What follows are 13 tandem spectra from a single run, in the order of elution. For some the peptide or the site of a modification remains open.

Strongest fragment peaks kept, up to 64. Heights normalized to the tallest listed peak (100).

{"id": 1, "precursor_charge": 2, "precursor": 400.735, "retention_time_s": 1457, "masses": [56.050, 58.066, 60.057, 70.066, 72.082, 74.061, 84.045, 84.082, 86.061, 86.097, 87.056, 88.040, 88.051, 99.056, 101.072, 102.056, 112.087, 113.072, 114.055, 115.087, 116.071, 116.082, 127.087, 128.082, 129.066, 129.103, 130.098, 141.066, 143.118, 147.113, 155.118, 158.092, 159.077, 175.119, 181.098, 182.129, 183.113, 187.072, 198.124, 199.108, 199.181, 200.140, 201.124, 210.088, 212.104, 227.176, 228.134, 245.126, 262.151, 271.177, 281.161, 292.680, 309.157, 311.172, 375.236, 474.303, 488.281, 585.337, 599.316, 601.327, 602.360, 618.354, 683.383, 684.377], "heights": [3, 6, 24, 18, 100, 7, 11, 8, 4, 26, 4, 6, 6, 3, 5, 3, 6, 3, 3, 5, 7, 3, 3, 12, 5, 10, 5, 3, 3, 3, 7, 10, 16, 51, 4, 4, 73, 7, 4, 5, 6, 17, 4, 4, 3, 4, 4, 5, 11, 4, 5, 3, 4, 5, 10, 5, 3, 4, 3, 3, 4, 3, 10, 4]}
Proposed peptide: none found

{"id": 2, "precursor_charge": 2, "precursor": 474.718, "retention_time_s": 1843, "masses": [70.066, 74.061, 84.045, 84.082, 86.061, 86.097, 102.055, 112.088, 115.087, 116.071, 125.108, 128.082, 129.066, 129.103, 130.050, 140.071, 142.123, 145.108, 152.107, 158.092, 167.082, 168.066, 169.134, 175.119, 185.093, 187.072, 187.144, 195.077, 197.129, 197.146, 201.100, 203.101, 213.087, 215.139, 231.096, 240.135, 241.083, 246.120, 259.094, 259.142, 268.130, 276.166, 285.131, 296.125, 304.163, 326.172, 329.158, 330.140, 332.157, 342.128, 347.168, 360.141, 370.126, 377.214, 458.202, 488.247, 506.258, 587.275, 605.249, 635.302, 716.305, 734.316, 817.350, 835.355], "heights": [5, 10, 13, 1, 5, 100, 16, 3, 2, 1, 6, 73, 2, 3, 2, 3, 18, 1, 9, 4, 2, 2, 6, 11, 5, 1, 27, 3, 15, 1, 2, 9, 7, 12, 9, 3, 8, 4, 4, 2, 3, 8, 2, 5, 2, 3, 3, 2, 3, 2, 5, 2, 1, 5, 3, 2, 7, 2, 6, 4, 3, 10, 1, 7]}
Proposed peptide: unassigned

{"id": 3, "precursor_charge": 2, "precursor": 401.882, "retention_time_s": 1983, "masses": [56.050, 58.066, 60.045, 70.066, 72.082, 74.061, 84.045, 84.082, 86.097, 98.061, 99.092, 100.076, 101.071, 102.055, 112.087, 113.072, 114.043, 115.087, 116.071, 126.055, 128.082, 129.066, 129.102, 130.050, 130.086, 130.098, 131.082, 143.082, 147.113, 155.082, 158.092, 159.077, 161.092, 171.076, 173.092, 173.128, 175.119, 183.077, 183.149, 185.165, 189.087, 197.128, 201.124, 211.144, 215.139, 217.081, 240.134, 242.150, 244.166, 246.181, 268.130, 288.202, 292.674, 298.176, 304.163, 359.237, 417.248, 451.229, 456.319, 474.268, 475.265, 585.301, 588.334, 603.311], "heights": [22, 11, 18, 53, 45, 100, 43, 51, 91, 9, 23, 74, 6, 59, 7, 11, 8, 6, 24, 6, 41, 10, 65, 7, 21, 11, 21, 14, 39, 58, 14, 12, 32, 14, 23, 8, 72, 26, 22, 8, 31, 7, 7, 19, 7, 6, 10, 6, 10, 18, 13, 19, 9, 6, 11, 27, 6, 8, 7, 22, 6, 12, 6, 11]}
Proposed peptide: no peptide assigned

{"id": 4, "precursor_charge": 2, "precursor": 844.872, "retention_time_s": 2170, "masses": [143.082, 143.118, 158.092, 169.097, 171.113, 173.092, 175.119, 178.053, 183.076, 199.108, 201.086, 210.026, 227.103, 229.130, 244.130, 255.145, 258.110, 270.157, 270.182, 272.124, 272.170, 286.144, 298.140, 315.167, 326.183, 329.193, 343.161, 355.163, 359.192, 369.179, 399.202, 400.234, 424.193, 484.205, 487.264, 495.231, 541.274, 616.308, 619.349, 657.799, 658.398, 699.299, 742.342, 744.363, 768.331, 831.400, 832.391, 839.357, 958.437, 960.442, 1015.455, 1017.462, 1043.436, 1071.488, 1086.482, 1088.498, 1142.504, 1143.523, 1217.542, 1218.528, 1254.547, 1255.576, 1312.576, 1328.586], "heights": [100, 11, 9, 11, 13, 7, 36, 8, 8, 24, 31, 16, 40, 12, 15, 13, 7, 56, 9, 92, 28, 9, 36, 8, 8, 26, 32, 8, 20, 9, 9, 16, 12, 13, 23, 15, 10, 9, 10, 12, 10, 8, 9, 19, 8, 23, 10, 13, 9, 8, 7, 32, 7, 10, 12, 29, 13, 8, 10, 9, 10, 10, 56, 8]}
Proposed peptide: no confident match

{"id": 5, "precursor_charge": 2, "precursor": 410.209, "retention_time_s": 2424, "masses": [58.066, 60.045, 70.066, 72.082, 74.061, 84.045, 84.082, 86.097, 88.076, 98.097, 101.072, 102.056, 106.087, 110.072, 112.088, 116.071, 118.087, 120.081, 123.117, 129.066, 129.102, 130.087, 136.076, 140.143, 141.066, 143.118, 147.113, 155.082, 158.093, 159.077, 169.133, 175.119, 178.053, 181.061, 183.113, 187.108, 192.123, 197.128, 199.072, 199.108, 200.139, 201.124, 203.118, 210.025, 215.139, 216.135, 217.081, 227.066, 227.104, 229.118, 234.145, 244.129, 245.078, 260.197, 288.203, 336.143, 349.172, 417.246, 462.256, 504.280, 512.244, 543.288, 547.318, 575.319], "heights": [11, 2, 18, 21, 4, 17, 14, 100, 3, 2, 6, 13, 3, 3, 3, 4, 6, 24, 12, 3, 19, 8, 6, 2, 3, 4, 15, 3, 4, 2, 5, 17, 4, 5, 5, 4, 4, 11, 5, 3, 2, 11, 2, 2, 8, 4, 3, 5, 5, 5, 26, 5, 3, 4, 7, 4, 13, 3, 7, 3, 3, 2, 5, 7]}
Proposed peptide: EDLLDSK 80%
Assignments: Imm-S = 60.045, Imm-E-H2O = 84.045, Imm-K-NH3 = 84.082, Imm-L/I = 86.097, a1+ = 102.056, y1-H2O+ = 129.102, y1-NH3+ = 130.087, y1+ = 147.113, y2-H2O+ = 216.135, a2+ = 217.081, b2-H2O+ = 227.066, y2+ = 234.145, b2+ = 245.078, y3+ = 349.172, y4+ = 462.256

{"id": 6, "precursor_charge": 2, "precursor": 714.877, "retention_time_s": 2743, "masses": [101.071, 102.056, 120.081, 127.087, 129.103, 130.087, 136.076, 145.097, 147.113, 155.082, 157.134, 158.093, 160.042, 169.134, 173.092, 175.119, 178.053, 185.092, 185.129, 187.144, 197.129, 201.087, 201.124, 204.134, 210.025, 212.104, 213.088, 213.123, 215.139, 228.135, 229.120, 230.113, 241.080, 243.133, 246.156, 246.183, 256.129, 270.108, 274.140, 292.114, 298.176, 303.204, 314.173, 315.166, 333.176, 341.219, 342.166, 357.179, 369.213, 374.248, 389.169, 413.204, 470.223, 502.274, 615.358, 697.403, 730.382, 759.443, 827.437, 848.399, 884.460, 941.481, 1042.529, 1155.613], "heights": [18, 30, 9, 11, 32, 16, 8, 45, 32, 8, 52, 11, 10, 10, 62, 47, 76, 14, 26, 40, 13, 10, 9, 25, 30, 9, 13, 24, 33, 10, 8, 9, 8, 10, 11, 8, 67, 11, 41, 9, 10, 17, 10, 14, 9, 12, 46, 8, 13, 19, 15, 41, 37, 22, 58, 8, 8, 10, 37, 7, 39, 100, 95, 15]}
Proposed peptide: TATLTGGPDLQQAR 99%
Assignments: Imm-Q = 101.071, a2+ = 145.097, b2-H2O+ = 155.082, y1-NH3+ = 158.093, b2+ = 173.092, y1+ = 175.119, int(PD-CO) = 185.092, int(TL-CO) = 187.144, int(TL-H2O) = 197.129, int(DL-CO) = 201.124, int(GGP) = 212.104, int(PD) = 213.088, int(TL) = 215.139, int(DL) = 229.120, y2+ = 246.156, b3-H2O+ = 256.129, int(GPD) = 270.108, b3+ = 274.140, int(DLQ) = 357.179, b4-H2O+ = 369.213, y4+ = 502.274, y5+ = 615.358, y6+ = 730.382, y7+ = 827.437, y8+ = 884.460, y9+ = 941.481, y10+ = 1042.529, y11+ = 1155.613

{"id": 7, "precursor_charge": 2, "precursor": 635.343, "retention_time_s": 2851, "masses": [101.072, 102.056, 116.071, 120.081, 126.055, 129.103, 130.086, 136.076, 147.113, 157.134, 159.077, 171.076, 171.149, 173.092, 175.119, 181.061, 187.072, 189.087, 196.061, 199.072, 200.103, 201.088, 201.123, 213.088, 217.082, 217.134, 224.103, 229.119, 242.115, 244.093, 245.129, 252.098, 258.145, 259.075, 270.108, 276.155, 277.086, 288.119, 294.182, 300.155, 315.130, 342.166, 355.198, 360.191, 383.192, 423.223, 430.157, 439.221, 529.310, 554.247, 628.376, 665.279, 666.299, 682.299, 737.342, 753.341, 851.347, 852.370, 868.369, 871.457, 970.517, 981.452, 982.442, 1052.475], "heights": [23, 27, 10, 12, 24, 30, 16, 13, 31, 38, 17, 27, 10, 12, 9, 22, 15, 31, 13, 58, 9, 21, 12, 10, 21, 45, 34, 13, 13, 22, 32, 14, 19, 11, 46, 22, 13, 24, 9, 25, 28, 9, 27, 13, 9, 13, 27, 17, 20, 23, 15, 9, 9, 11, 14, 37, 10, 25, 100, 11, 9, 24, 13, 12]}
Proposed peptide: EAVVQDVPGVTR 60%
Assignments: Imm-Q = 101.072, a1+ = 102.056, a2+ = 173.092, y1+ = 175.119, b2+ = 201.088, b3+ = 300.155, y5+ = 529.310, y6+ = 628.376, y8+ = 871.457, y9+ = 970.517

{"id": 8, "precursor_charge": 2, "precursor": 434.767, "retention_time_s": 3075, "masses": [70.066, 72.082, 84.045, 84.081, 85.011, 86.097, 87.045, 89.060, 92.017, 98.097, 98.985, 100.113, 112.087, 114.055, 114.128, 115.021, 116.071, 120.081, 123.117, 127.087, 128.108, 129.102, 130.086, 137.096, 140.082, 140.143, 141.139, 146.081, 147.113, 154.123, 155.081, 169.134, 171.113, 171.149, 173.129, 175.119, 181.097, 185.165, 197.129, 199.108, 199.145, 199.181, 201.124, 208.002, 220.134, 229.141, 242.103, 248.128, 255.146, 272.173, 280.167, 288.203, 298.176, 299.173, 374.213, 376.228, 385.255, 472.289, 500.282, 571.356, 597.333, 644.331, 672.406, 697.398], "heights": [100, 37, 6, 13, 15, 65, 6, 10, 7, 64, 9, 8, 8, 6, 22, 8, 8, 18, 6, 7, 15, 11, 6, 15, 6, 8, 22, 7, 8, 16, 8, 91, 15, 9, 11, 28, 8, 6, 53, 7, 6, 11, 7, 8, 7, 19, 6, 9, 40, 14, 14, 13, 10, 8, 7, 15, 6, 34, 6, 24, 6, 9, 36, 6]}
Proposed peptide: no confident match

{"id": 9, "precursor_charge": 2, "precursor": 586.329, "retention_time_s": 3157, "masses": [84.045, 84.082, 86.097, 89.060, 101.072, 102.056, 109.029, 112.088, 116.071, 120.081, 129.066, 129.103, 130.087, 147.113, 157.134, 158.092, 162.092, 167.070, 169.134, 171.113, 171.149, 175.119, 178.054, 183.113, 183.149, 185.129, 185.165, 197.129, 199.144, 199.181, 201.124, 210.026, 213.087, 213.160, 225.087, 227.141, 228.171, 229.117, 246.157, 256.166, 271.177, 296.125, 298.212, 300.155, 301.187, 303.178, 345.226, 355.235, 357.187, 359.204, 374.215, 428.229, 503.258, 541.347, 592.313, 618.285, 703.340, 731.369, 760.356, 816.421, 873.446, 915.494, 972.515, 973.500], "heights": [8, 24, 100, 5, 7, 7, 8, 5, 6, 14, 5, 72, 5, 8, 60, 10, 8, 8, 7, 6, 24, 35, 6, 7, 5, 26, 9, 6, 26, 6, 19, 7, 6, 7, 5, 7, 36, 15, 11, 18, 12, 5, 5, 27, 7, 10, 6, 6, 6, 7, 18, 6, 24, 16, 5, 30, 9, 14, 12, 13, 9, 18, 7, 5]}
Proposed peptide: none found

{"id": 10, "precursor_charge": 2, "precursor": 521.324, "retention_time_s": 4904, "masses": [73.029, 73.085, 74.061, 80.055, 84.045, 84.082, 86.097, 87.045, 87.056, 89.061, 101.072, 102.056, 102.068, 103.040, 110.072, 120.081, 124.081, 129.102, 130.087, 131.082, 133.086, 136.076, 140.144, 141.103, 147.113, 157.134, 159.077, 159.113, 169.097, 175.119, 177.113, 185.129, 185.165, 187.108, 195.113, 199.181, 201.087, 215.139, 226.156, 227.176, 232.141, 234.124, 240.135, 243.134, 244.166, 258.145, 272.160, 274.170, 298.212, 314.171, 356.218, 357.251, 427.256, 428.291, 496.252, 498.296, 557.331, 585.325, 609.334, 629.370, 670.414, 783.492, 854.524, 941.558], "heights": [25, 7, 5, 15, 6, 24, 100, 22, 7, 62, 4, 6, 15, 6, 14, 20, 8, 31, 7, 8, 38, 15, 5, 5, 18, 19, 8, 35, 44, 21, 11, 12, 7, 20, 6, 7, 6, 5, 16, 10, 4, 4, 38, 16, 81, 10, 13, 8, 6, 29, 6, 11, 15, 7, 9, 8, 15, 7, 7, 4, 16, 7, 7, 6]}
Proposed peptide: VSALLEALPK as its M+1 isotope 90%
Assignments: Imm-E-H2O = 84.045, Imm-K-NH3 = 84.082, Imm-L/I = 86.097, Imm-E = 102.056, y1-H2O+ = 129.102, y1-NH3+ = 130.087, int(SA-CO) = 131.082, y1+ = 147.113, int(AL-CO) = 157.134, int(SA) = 159.077, a2+ = 159.113, b2-H2O+ = 169.097, int(AL) = 185.129, b2+ = 187.108, int(LL-CO) = 199.181, int(EA) = 201.087, int(LE-CO) = 215.139, y2-H2O+ = 226.156, int(LL) = 227.176, b3-H2O+ = 240.135, int(LE) = 243.134, y2+ = 244.166, b3+ = 258.145, int(SAL) = 272.160, int(ALL) = 298.212, int(LEA) = 314.171, int(LLE) = 356.218, y3+ = 357.251, int(ALLE) = 427.256, y4+ = 428.291, y5+ = 557.331, y6+ = 670.414, y7+ = 783.492, y8+ = 854.524, y9+ = 941.558

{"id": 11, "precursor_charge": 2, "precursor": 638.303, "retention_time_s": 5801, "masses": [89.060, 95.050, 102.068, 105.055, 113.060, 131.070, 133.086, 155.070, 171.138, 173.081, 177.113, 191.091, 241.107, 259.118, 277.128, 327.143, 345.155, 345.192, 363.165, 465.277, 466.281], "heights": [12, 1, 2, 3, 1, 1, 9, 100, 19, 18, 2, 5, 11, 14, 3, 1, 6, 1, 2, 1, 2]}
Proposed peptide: unidentified

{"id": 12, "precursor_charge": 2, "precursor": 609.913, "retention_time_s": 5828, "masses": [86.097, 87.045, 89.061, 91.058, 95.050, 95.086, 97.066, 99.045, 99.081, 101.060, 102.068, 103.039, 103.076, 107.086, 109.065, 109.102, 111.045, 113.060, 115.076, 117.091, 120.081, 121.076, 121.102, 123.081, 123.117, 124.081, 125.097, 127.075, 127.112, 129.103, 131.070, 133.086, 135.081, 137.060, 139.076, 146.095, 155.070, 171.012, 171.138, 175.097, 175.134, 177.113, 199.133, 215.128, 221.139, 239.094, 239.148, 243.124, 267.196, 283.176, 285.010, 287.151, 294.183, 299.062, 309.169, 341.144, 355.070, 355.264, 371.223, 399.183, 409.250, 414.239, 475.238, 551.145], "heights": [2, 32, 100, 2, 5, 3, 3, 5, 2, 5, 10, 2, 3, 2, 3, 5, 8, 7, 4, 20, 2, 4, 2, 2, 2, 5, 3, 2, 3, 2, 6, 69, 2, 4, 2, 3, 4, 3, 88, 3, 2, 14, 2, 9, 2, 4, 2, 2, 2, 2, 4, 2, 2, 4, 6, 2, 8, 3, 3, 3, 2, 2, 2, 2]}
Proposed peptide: unknown

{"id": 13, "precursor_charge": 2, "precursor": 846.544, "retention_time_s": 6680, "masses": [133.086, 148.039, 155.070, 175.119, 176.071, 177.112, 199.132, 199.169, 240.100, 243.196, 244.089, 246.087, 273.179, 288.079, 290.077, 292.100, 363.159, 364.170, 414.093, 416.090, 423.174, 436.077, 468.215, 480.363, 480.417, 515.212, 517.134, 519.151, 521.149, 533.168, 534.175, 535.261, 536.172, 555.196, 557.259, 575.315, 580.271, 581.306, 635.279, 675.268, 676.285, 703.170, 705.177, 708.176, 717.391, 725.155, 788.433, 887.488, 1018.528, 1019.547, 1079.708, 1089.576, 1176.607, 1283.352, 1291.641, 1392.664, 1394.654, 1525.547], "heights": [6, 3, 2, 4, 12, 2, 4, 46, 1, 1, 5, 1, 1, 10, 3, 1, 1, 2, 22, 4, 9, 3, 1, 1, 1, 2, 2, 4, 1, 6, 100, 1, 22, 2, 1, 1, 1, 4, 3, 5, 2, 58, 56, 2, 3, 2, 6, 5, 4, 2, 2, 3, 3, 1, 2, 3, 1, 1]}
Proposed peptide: unassigned

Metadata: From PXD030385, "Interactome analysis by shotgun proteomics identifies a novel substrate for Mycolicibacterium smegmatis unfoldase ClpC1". The biological source of the sample is Mycolicibacterium smegmatis MC2 155. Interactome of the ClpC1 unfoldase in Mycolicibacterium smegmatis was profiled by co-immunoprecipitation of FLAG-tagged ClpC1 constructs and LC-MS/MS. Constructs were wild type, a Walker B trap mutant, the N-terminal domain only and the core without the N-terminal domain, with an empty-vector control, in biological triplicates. Recorded for this sample: strain: MC2155; treatment: anti-FLAG co-immunoprecipitation. Enzymatic digestion was performed using trypsin. Instrument of acquisition: Q Exactive.